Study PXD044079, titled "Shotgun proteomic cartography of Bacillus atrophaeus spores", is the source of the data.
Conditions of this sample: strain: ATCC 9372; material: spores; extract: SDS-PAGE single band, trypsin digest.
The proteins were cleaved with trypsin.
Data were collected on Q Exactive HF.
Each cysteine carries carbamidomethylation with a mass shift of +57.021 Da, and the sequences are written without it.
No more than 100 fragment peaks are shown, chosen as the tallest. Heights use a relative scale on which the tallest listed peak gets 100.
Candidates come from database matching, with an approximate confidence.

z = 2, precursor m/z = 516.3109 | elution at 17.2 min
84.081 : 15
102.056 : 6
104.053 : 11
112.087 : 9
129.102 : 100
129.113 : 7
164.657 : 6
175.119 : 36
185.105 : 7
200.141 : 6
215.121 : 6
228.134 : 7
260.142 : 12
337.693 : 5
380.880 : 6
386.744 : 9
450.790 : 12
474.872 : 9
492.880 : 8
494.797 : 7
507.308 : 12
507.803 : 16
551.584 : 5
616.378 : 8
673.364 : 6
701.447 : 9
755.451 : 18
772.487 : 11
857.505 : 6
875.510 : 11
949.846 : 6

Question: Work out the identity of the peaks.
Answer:
84.08	imm(K-NH3)
104.05	imm(M)
112.09	imm(R-NH3)
129.11	imm(R)
175.12	y(1)
260.14	b(2)
386.74	y(7)²⁺
450.79	y(8)²⁺
507.31	precursor-H2O²⁺
507.80	precursor-NH3²⁺
701.45	y(6)
755.45	y(7)-NH3
772.49	y(7)
857.51	b(8)

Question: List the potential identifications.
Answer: MKATGIVRR, secure